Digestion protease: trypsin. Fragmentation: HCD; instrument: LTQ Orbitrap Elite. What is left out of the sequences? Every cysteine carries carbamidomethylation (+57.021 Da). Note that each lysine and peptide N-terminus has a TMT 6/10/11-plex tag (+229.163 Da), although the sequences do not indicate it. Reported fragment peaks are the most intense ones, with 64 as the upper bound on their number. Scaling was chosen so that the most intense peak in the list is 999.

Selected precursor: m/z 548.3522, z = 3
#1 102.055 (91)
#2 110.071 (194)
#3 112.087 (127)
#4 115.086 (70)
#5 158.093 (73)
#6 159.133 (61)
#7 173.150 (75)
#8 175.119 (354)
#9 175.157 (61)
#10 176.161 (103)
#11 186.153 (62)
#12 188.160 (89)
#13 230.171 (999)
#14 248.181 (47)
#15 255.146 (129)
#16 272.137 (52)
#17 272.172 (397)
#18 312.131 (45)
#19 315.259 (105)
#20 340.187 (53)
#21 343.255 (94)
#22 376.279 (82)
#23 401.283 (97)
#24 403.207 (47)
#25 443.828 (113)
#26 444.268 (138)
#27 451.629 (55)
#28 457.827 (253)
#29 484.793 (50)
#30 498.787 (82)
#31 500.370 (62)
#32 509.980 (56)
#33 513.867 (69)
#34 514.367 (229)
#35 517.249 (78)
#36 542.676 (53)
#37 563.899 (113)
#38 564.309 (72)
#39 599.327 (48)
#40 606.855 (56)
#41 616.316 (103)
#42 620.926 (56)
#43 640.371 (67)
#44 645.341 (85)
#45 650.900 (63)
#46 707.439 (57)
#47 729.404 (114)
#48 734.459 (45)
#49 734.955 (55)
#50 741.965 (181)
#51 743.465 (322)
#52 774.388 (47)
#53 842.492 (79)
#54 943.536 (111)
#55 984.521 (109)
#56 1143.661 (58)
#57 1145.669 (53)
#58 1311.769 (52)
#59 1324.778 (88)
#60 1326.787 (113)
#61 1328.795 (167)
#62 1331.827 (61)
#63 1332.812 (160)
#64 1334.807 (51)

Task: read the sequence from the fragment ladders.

The 3+ precursor at m/z 548.3522 corresponds to a neutral mass of 1642.035 Da.

The y ions, taken from the C-terminus, build up from water plus a proton (19.018):
y1 175.119: +156.101 = R
y3 403.207: +228.088 = maybe M + P, or N + N; order not shown
y4 517.249: +114.042 = N
y5 616.316: +99.067 = V
y6 729.404: +113.088 = L/I
y7 842.492: +113.088 = L/I
y8 943.536: +101.044 = T
The whole peptide (MH+) lies 699.51 above the last y ion, matching maybe K(+229.16) + L/I, after taking off the terminal +229.16; order not shown

That gives (699.51 Da)TLLVN(228.088 Da)R; these steps do not settle the rest. Any L could be I.

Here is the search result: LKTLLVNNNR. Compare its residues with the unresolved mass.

699.51 Da is (+229.16)-LK(+229.16), whose residues add up to 699.505.
228.088 Da is NN, whose residues add up to 228.086.
The whole peptide comes to 1642.030 Da, against 1642.035 measured.

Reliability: high
Peak labels:
  175.119 y1
  403.207 y3
  517.249 y4
  616.316 y5
  729.404 y6
  842.492 y7
  943.536 y8
  650.900 y9(2+)
  343.255 b1
  401.283 b3(2+)
  457.827 b4(2+)
  514.367 b5(2+)
  563.899 b6(2+)
  620.926 b7(2+)
  158.093 y1-NH3
  272.137 y2-NH3
  315.259 a1
  542.676 precursor-NH3(3+)
  112.087 Imm-R-NH3
  230.171 intact tag